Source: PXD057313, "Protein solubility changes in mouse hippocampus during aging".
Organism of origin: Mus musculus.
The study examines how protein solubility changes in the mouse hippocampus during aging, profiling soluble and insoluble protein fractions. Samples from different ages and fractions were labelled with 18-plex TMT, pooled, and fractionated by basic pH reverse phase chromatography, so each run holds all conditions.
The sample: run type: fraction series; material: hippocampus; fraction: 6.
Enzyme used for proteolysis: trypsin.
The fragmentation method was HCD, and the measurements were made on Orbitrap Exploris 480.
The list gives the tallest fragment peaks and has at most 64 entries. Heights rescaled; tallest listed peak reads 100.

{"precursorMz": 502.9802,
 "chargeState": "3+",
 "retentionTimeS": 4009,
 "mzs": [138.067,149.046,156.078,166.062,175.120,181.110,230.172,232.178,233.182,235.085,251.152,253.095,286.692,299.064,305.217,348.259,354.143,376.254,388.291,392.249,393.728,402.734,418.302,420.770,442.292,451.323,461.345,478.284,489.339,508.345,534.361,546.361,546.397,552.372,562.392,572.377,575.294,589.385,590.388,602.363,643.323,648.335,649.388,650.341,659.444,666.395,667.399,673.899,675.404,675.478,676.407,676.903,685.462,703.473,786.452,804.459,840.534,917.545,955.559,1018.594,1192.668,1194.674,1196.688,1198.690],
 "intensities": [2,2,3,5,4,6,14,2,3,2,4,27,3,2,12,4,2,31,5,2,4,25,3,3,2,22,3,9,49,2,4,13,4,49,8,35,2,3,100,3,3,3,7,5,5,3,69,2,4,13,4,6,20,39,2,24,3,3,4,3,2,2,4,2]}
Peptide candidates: {"(tmtpro)-ALTIHDTK(tmtpro)": 0.99}
Calculated mass: 1505.9063 Da
Precursor mass error: +8.3 ppm
Matched intensity: 81%
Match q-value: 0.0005
Organism: Mus musculus
Measured neutral mass: 1505.919 Da
Assigned peaks: internal IH 251.152, internal HD 253.095, intact tag 305.217, a1 348.259, internal HDT 354.143, b1 376.254, y4-H2O 2+ 393.728, y4 2+ 402.734, b5 2+ 420.770, y1 451.323, a2 461.345, b6 2+ 478.284, b2 489.339, y2-H2O 534.361, y2 552.372, a3 562.392, b3-H2O 572.377, b3 590.388, y3-H2O 649.388, y3 667.399, a4 675.478, b4-H2O 685.462, b4 703.473, y4-H2O 786.452, y4 804.459, b5 840.534, y5 917.545, b6 955.559, y6 1018.594